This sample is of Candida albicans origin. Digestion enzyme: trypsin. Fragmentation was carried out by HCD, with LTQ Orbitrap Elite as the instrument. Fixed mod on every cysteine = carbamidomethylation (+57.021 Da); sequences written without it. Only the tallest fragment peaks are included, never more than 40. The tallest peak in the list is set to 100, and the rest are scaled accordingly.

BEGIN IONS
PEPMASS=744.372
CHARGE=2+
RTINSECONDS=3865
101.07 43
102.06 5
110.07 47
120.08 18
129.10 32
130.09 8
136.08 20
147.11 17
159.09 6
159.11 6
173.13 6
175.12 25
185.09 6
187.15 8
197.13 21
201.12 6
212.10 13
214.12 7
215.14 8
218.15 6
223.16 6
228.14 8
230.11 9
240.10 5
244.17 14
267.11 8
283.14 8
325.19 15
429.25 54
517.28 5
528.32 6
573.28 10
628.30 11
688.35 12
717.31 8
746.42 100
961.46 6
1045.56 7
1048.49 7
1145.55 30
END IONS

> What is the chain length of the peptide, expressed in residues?
13 residues.

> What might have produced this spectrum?
1) ITQPSSWCVPNAK (prob. 99%)

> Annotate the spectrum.
* 429.25 = y4+
* 101.07 = immonium Q
* 129.10 = y1-H2O+
* 1145.55 = y10+
* 197.13 = b2-H2O+
* 147.11 = y1+
* 325.19 = b3-H2O+
* 688.35 = y6+
* 628.30 = y11-H2O++
* 573.28 = y10++
* 717.31 = int PSSWCV
* 187.15 = a2+
* 215.14 = b2+
* 283.14 = int PNA
* 130.09 = y1-NH3+
* 1048.49 = y9+
* 961.46 = y8+
* 528.32 = y5+
* 159.09 = immonium W
* 218.15 = y2+
* 201.12 = y2-NH3+

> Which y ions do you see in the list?
y1, y2, y4, y5, y6, y8, y9 and y10.

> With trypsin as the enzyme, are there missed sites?
No missed cleavages.